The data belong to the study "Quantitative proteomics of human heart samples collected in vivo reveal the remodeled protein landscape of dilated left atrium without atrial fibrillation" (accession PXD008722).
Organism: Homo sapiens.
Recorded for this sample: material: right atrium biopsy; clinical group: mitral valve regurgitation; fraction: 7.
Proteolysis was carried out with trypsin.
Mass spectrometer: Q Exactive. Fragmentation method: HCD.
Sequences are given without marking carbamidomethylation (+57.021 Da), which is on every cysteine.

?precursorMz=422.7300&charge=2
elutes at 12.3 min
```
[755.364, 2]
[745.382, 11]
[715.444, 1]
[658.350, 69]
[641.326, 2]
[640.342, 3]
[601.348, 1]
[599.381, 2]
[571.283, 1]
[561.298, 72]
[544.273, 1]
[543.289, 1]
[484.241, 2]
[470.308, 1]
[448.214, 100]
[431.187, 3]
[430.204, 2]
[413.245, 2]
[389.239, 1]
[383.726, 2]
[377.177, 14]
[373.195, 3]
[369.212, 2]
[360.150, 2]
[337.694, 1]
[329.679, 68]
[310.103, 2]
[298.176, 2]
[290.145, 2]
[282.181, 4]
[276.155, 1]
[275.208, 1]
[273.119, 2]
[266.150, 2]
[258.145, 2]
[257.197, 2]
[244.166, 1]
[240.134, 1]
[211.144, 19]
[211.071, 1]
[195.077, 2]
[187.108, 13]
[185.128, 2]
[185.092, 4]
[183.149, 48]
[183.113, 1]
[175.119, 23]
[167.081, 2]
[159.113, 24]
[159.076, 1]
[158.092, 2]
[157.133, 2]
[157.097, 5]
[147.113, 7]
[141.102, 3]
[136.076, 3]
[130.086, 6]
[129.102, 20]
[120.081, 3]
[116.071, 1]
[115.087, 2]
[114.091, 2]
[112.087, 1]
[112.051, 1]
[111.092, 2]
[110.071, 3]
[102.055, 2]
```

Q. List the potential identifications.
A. VSPLASDR
Confidence in the match: 0.99

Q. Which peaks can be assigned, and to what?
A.
112.087,Imm-R-NH3
157.097,internal SP-CO
157.133,internal LA-CO
158.092,y1-NH3
159.076,internal AS
159.113,a2
167.081,internal SP-H2O
175.119,y1
183.149,internal PL-CO
185.092,internal SP
185.128,internal LA
187.108,b2
211.144,internal PL
266.150,b3-H2O
273.119,y2-NH3
282.181,internal PLA
290.145,y2
298.176,internal SPL
329.679,y6²⁺
360.150,y3-NH3
369.212,internal SPLA
373.195,y7²⁺
377.177,y3
430.204,y4-H2O
431.187,y4-NH3
448.214,y4
484.241,internal PLASD
543.289,y5-H2O
544.273,y5-NH3
561.298,y5
640.342,y6-H2O
641.326,y6-NH3
658.350,y6
745.382,y7

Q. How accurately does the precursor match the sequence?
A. Referenced to the computed m/z of 422.7298, the error is +0.5 ppm.

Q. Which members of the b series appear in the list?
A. b2.